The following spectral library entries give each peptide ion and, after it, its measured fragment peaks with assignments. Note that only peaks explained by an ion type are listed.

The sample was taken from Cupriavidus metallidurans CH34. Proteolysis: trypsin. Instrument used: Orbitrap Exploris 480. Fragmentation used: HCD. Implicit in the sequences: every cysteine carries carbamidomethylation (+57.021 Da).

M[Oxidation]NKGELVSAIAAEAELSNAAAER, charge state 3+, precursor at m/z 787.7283
[175.119,7710] (y1)
[272.123,2092] (internal AAE)
[330.129,1672] (internal EAE)
[375.200,2769] (y3)
[429.208,2189] (y4-NH3)
[446.234,2355] (y4)
[464.730,4453] (b9-H2O++)
[473.739,2405] (b9++)
[500.254,1496] (y5-NH3)
[517.272,3733] (y5)
[530.279,2297] (b10++)
[565.798,3781] (b11++)
[631.318,3760] (y6)
[689.336,1749] (b6)
[718.347,9999] (y7)
[831.429,6456] (y8)
[946.467,7114] (b9)
[960.474,6816] (y9)
[1059.541,1513] (b10)
[1160.555,5053] (y11)
[1231.593,3820] (y12)
[1302.623,2549] (y13)
ID confidence: 0.99

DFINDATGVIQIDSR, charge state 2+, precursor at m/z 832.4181
[175.119,2440] (y1)
[228.135,995] (internal IN)
[230.078,1312] (internal ND)
[233.165,1221] (internal FI-CO)
[235.107,8944] (a2)
[242.150,1139] (internal IQ)
[261.159,986] (internal FI)
[262.151,9999] (y2)
[263.103,7079] (b2)
[301.115,1047] (internal NDA)
[341.219,464] (internal VIQ)
[343.161,1701] (internal IND)
[376.186,956] (b3)
[377.178,1986] (y3)
[490.260,734] (y4)
[600.308,574] (y5-H2O)
[601.300,465] (y5-NH3)
[605.259,459] (b5)
[618.324,3061] (y5)
[731.405,5483] (y6)
[830.473,1463] (y7)
[887.491,7089] (y8)
[988.543,6572] (y9)
[1059.581,4663] (y10)
[1156.588,559] (y11-H2O)
[1174.604,3039] (y11)
[1270.638,756] (b12-NH3)
[1271.635,953] (y12-NH3)
[1288.647,5219] (y12)
[1401.742,513] (y13)
ID confidence: 0.99

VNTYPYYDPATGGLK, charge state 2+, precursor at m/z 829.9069
[186.123,859] (a2)
[197.093,1282] (b2-NH3)
[198.088,1545] (internal TGG-H2O)
[214.118,5766] (b2)
[216.100,1028] (internal TGG)
[297.155,5131] (b3-H2O)
[315.166,5117] (b3)
[475.286,993] (y5)
[539.216,2046] (internal PYYD)
[591.300,1146] (y11++)
[643.378,9999] (y7)
[758.402,1313] (y8)
[921.468,2206] (y9)
[1084.530,1196] (y10)
[1181.586,6928] (y11)
[1344.662,922] (y12)
ID confidence: 0.99